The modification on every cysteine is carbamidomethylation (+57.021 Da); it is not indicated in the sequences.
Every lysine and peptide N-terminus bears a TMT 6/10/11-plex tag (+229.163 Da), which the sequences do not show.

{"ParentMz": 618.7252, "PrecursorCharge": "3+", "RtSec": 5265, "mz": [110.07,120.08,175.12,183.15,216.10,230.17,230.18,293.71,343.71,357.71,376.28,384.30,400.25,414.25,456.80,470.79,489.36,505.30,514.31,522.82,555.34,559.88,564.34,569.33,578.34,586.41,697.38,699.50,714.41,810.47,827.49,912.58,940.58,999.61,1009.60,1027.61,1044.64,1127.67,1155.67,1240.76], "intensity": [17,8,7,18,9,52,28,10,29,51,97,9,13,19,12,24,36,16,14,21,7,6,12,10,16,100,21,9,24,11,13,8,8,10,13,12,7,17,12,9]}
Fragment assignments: 376.28 y1; 489.36 y2; 586.41 y3; 293.71 y3++; 699.50 y4; 714.41 b4; 357.71 b4++; 827.49 b5; 414.25 b5++; 940.58 b6; 470.79 b6++; 1027.61 b7; 514.31 b7++; 1155.67 b8; 578.34 b8++; 697.38 b4-NH3; 810.47 b5-NH3; 1009.60 b7-H2O; 505.30 b7-H2O++; 569.33 b8-H2O++; 912.58 a6; 999.61 a7; 1127.67 a8; 216.10 int. SQ; 230.17 cleaved tag
Top hit: RAQEILSQLPIK (very strong)
Formula: C78[13C]8H150N20[15N]2O22; Calculated monoisotopic mass: 1853.1504 Da; Mass error: +1.8 ppm; Source protein: Glutaredoxin-1 (GLRX, P35754); Residues: 28-39; Species: Homo sapiens; Observed mass: 1853.154 Da; Stretches of unproven order: R1-E4

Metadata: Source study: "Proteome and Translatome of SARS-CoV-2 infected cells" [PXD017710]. The sample was sourced from Homo sapiens. Conditions of this sample: run type: fraction series; material: cells; fraction: 7. The digestion used trypsin. Instrument = Q Exactive HF; fragmentation = HCD.